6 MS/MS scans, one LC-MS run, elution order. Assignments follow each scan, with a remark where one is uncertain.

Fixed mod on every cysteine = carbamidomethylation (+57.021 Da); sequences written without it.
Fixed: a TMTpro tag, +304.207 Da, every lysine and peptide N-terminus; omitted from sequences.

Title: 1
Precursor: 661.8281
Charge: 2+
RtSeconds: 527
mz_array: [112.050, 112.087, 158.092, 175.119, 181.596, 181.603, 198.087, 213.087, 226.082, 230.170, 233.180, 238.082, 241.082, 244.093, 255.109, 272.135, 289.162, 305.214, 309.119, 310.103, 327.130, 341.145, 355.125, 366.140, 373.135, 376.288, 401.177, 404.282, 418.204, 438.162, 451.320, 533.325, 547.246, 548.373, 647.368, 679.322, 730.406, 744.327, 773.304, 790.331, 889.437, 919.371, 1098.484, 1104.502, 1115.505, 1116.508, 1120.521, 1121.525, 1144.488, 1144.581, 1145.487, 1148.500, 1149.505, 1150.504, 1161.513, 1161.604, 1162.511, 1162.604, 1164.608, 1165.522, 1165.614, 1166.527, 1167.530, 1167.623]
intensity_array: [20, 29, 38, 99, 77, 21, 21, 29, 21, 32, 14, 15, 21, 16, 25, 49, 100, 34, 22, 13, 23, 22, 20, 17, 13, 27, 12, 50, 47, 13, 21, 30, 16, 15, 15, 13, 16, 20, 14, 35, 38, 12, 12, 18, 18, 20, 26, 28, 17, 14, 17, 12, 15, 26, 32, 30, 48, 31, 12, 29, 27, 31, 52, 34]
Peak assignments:
175.119 y1
289.162 y2
418.204 y3
547.246 y4
790.331 y6
919.371 y7
404.282 b1
533.325 b2
647.368 b3
158.092 y1-NH3
272.135 y2-NH3
401.177 y3-NH3
773.304 y6-NH3
376.288 a1
355.125 internal ENT(+27.99)-H2O
373.135 internal ENT(+27.99)
112.087 imm(R-NH3)
305.214 whole tag
Best candidate: VENT(+27.99)EENR, 90%
Chemical formula: C47[13C]7H88N14[15N]2O22; Calculated mass: 1321.6435 Da; Share of listed intensity explained: 37%

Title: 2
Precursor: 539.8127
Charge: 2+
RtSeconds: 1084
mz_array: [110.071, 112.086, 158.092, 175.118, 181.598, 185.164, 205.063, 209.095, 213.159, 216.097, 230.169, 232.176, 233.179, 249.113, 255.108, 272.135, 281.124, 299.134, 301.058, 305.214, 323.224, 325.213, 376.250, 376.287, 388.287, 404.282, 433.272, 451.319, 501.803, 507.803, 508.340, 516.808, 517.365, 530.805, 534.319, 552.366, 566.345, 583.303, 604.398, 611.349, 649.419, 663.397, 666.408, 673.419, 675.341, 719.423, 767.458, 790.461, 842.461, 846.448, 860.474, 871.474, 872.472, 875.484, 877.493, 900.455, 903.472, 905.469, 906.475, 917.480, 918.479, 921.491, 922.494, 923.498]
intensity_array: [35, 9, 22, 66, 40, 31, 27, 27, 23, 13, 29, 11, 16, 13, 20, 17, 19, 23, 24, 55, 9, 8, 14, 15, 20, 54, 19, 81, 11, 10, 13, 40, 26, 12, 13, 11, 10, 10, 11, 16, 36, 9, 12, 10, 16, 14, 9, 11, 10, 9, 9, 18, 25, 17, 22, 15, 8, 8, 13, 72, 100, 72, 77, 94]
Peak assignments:
175.118 y1
675.341 y6
404.282 b1
517.365 b2
604.398 b3
719.423 b4
790.461 b5
158.092 y1-NH3
272.135 y2-NH3
376.287 a1
530.805 precursor-H2O++
112.086 imm(R-NH3)
305.214 whole tag
Best candidate: VISS(+27.99)ANR, 80%

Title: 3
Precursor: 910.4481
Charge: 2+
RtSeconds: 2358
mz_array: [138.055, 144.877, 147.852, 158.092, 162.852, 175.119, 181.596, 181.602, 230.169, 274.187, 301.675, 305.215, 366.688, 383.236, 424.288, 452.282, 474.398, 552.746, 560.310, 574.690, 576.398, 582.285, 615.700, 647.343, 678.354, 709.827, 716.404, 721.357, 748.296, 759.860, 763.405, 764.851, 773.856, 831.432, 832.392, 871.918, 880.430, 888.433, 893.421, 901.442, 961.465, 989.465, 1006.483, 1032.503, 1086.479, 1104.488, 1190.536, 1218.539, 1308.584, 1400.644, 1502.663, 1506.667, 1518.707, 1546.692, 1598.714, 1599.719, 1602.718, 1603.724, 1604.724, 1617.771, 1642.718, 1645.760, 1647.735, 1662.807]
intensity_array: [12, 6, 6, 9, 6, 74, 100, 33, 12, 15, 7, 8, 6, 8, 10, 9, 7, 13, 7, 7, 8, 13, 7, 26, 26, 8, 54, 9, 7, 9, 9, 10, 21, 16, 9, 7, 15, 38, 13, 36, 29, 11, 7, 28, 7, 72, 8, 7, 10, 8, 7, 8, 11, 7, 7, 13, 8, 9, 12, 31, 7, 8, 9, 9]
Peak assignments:
175.119 y1
274.187 y2
716.404 y6
831.432 y7
452.282 b1
989.465 b6
1104.488 b7
1218.539 b8
1546.692 b11
1645.760 b12
158.092 y1-NH3
1086.479 b7-H2O
1400.644 b10-H2O
424.288 a1
961.465 a6
1190.536 a8
1518.707 a11
1617.771 a12
901.442 precursor-H2O++
305.215 whole tag
Best candidate: FNSANEDNVTQVR with a sodium ion in place of a proton (+21.982 Da); the site is not settled, 90%
Protein's organism: Mus musculus

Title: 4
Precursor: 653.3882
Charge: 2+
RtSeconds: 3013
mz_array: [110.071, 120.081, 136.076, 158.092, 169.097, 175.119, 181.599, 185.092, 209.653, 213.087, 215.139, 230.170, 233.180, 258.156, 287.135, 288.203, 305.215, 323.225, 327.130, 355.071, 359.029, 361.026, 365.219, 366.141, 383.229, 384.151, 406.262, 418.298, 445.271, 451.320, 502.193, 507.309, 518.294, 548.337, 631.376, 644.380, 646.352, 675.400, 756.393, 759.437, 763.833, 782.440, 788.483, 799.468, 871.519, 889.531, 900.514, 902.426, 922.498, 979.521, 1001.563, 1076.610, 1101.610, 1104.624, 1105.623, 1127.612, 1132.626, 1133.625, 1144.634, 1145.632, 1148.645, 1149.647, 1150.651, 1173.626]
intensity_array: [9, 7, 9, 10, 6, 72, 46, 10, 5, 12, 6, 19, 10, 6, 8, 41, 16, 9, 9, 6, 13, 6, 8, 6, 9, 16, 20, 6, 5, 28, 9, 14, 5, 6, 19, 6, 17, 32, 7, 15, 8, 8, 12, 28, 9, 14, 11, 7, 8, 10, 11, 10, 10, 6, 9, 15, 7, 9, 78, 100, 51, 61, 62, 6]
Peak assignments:
175.119 y1
518.294 y4
631.376 y5
799.468 y7
900.514 y8
406.262 b1
507.309 b2
675.400 b4
788.483 b5
889.531 b6
158.092 y1-NH3
287.135 y2-NH3
782.440 y7-NH3
871.519 b6-H2O
644.380 precursor-H2O++
383.229 internal TPAL
305.215 whole tag
Best candidate: TTPALTIER, 99%
Chemical formula: C51[13C]7H101N13[15N]2O18; Calculated mass: 1304.7625 Da; Share of listed intensity explained: 26%; Protein's organism: Mus musculus

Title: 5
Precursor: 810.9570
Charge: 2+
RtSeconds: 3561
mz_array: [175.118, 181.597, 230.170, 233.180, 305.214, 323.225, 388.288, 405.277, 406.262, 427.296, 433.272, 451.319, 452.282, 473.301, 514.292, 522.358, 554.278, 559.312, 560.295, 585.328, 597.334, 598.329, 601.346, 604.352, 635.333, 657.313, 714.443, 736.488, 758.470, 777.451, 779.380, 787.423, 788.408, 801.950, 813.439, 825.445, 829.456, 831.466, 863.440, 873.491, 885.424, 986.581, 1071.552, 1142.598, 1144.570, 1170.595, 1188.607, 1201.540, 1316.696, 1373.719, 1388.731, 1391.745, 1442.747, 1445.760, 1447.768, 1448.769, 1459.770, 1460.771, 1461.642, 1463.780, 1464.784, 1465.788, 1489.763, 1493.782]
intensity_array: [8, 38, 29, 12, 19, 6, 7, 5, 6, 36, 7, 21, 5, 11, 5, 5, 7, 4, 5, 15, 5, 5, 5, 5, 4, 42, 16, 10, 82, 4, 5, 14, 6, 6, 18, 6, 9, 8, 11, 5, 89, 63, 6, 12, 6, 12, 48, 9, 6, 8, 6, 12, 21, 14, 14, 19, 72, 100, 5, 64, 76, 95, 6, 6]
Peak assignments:
451.319 y1
522.358 y2
736.488 y4
873.491 y5
986.581 y6
433.272 b1
635.333 b3
885.424 b5
1170.595 b8
405.277 a1
1142.598 a8
801.950 precursor-H2O++
305.214 whole tag
Best candidate: QSDLDTLAK and a sodium ion in place of a proton (+21.982 Da), position not fixed by the fragments, 90%
Protein's organism: Mus musculus

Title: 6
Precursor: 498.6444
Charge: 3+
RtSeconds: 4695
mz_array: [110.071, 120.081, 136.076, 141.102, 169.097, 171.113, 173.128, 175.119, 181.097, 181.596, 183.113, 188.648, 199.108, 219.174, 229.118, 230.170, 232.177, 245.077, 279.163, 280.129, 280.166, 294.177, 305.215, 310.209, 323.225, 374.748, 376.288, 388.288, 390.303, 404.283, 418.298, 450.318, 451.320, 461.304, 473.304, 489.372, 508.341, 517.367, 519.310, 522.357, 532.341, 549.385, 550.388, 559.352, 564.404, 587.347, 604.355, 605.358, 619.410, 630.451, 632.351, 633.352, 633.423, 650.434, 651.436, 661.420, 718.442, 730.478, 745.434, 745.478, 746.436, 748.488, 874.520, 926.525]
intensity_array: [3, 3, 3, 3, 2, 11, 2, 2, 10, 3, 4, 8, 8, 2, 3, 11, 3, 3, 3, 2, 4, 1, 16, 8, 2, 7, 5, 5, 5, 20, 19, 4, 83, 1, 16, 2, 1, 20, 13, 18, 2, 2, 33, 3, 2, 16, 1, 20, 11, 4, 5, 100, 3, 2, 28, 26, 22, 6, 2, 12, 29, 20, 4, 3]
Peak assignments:
451.320 y1
550.388 y2
651.436 y3
748.488 y4
374.748 y4++
404.283 b1
519.310 b2
633.352 b3
746.436 b4
633.423 y3-H2O
730.478 y4-H2O
926.525 b6-H2O
376.288 a1
605.358 a3
718.442 a4
171.113 internal PT-CO
181.097 internal PT-H2O
199.108 internal PT
305.215 whole tag
Best candidate: VS(+27.99)NLPTVK, 90%
Chemical formula: C55[13C]14H118N12[15N]4O19; Calculated mass: 1492.9110 Da; Share of listed intensity explained: 63%; Protein's organism: Mus musculus

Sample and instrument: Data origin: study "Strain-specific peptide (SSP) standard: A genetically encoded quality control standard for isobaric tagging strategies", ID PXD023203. The sample comes from Mus musculus. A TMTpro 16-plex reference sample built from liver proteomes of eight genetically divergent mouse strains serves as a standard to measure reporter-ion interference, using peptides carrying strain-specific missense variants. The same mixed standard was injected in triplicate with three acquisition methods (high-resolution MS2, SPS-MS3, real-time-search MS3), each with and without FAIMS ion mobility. Sample details: material: liver; mixed channels: liver from 8 mouse strains (129S1/SvImJ, A/J, C57BL/6J, CAST/EiJ, NOD/ShiLtJ, NZO/HlLtJ, PWK/PhJ, WSB/EiJ). The protease used was trypsin. MS/MS on Orbitrap Eclipse, fragmentation by HCD.